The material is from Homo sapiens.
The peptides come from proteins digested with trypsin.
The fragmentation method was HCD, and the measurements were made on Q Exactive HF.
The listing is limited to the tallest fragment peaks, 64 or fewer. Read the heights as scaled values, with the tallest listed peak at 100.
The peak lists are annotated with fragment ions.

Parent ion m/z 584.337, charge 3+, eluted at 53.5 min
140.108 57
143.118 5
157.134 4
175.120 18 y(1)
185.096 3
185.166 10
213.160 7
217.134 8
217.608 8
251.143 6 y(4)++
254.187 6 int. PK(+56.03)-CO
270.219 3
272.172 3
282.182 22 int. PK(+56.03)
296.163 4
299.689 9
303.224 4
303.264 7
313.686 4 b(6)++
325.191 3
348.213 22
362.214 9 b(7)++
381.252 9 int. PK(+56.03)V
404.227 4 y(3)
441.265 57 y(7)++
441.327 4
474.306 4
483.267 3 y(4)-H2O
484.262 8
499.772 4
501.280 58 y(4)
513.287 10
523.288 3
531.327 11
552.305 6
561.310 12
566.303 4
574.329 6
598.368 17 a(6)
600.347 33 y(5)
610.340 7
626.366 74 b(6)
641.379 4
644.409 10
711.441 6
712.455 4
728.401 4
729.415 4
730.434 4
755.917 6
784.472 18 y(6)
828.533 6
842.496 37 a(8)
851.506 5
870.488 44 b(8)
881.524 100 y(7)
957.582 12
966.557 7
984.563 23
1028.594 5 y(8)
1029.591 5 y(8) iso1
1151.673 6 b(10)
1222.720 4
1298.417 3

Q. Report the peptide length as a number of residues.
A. 15 residues in total.

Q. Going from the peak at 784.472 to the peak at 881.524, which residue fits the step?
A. They sit 97.052 apart, and that matches proline (P) (residue mass 97.053).

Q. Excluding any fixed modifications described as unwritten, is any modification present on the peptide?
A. Yes, it carries propionylation on K10.

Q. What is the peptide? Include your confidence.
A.
#1 LRGEGLPFPK(+56.03)VPTQR [good, 90%]

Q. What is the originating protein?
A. DnaJ homolog subfamily B member 5 (DNAJB5, O75953), residues 304 to 318.

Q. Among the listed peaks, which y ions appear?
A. y1, y3, y4, y5, y6, y7 and y8.

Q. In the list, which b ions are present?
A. b6, b7, b8 and b10.